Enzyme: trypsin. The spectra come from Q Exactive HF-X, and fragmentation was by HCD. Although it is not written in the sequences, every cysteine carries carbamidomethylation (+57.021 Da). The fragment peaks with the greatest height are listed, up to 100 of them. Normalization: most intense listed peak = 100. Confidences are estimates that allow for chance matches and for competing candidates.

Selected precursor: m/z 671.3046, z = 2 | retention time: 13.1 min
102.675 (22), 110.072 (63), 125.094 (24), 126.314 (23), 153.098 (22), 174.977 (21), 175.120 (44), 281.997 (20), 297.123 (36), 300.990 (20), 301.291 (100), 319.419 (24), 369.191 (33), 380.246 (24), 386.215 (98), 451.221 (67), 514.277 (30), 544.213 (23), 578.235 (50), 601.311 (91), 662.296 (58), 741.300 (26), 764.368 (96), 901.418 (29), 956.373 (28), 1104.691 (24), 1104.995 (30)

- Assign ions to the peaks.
  y1 (175.12) | y3 (386.22) | y4 (514.28) | y5 (601.31) | y6 (764.37) | y7++ (451.22) | b3 (297.12) | b6 (578.24) | b7 (741.30) | y3-NH3 (369.19) | prec-H2O++ (662.30) | imm. H (110.07)

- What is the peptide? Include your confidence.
  (-17.03)-QGQGSHYSQPNR, probability 0.99

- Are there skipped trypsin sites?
  Missed sites: 0.

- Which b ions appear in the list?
  b3, b6 and b7.

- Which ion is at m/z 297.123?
  m/z 297.123 is identified as b3, representing the first 3 residues (QGQ), charge 1+.